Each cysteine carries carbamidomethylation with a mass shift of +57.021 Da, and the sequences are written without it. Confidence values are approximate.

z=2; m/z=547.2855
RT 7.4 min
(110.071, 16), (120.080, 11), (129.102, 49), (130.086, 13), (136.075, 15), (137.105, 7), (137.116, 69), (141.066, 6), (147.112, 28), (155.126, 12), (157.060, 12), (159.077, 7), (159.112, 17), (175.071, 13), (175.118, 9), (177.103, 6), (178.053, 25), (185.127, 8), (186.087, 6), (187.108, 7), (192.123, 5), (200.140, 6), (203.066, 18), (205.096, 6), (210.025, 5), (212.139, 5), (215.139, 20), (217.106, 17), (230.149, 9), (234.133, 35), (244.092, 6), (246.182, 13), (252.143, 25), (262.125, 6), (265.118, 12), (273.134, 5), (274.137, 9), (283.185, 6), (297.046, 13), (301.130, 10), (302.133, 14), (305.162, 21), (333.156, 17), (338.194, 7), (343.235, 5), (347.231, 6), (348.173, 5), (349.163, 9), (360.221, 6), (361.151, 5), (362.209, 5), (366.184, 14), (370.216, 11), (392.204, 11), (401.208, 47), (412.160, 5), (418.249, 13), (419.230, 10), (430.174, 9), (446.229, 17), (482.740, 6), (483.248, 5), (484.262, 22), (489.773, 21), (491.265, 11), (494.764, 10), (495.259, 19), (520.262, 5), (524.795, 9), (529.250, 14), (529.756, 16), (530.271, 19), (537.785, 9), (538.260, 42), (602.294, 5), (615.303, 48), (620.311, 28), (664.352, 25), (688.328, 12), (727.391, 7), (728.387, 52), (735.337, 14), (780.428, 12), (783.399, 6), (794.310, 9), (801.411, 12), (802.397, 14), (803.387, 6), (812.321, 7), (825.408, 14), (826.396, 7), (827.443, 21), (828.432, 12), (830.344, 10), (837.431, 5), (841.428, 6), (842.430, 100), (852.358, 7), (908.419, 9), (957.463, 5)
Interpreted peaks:
| m/z | ion |
|---|---|
| 155.13 | y1 |
| 283.19 | y3 |
| 370.22 | y4 |
| 484.26 | y5 |
| 615.30 | y6 |
| 728.39 | y7 |
| 842.43 | y8 |
| 489.77 | y9^2 |
| 252.14 | b2 |
| 366.18 | b3 |
| 137.12 | y1-18 |
| 825.41 | y8-17 |
| 234.13 | b2-18 |
| 348.17 | b3-18 |
| 349.16 | b3-17 |
| 338.19 | a3 |
Best candidate: DK[Label:13C(6)15N(2)]NLMNSGAK[Label:13C(6)15N(2)]
Probability: 0.99
PTMs: a heavy SILAC label on K2 and a heavy SILAC label on K10
Calculated mass: 1092.5568 Da
Error: -0.4 ppm
Backbone bonds with an ion: 8 of 9
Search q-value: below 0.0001
Source protein: Unconventional myosin-Va (MYO5A, Q9Y4I1)
Protein positions: 1732-1741
Species: Homo sapiens

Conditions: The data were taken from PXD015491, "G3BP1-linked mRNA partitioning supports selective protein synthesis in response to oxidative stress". The sample derives from Homo sapiens. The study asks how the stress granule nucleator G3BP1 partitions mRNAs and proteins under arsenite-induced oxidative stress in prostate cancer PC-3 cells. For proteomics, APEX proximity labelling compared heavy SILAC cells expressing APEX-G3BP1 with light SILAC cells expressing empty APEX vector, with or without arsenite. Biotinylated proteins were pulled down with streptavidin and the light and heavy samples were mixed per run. Experimental condition: strain: PC-3; material: cells; extract: streptavidin pull-down of APEX-biotinylated proteins; silac mix: light empty-vector APEX control and heavy APEX-G3BP1. The peptides result from digestion with trypsin. Run on Orbitrap Fusion Lumos, fragmented with HCD.